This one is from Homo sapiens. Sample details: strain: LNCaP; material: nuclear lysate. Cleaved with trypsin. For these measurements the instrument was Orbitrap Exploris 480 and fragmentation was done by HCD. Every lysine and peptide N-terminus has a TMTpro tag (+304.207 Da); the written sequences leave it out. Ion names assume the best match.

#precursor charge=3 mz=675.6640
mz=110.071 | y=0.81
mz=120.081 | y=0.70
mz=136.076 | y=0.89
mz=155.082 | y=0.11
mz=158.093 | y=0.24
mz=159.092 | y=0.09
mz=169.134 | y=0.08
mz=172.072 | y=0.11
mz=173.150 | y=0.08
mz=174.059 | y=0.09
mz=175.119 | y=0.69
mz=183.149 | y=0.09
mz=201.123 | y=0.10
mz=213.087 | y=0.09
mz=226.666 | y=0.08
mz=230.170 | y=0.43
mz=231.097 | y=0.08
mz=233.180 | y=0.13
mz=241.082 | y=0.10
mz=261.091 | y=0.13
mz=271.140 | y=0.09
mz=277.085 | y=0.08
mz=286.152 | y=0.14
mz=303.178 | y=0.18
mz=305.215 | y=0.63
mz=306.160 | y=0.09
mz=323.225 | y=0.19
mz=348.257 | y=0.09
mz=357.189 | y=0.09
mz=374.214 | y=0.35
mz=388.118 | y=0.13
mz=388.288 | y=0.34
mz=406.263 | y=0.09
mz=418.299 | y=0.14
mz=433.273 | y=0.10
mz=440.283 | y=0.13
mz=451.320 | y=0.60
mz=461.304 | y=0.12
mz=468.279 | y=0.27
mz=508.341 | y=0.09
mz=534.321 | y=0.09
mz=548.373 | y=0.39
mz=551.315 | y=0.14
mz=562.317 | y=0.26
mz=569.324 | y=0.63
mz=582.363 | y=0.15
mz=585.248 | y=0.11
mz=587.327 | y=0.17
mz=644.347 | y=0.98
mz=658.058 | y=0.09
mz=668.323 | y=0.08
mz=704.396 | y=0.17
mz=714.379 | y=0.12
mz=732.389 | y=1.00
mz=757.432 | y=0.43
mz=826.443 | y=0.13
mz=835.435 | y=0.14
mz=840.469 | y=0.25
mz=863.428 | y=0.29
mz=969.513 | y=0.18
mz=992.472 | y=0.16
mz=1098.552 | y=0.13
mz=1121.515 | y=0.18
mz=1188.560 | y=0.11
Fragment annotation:
175.119  y1
303.178  y3
374.214  y4
587.327  y6
644.347  y7
757.432  y8
468.279  b1
569.324  b2
732.389  b3
863.428  b4
992.472  b5
1121.515  b6
158.093  y1-NH3
286.152  y3-NH3
357.189  y4-NH3
840.469  y9-CH4SO
969.513  y10-CH4SO
1098.552  y11-CH4SO
551.315  b2-H2O
714.379  b3-H2O
440.283  a1
704.396  a3
835.435  a4
172.072  int(GN)
261.091  int(ME)
271.140  int(GNV)
277.085  int(EM(+15.99))
136.076  imm. Y
305.215  whole tag
Interpretation: YTYMEEM(+15.99)LGNVAGAR
Confidence in the match: 0.99
Elemental formula: C81[13C]7H138N20[15N]2O28S2
Precursor mass error: +1.7 ppm
Explained intensity: 58%
Backbone bonds with an ion: 12 of 14
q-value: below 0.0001
Species: Homo sapiens
Measured neutral mass: 2023.970 Da
Order not fixed by the main ion series: N10-V11, G13-A14